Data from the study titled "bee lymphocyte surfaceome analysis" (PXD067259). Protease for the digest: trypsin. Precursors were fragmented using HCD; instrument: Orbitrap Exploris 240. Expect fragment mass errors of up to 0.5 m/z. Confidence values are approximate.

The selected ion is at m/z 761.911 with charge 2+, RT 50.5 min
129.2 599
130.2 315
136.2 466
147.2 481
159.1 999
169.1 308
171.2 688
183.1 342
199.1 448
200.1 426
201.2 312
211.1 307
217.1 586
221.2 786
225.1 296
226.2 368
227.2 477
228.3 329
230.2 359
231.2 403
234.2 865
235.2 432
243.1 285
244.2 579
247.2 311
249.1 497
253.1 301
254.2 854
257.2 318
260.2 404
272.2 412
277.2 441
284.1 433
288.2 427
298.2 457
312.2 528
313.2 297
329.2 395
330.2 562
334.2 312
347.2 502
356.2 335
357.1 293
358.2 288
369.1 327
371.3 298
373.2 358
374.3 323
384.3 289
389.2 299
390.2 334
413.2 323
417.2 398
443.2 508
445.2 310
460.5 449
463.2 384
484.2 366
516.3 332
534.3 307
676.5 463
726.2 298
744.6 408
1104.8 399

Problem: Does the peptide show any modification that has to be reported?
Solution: Negative.

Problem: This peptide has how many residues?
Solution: Length: 13 residues.

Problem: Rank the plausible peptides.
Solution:
1. LGTFEWLSELISK (0.99)

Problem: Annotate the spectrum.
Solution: y1 +K at 147.2, y2 +S at 234.2, y3 +I at 347.2, y4 +L at 460.5, y6 +SE at 676.5, y9 +EWL at 1104.8, b2 +LG at 171.2, b3 +T at 272.2, y1-H2O at 129.2, b3-H2O at 254.2, a3 at 244.2, immonium W at 159.1

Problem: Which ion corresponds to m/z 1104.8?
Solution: The peak at m/z 1104.8 comes from y9, that is, the last 9 residues (EWLSELISK), charge 1+.

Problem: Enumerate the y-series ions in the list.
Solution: y1, y2, y3, y4, y6 and y9.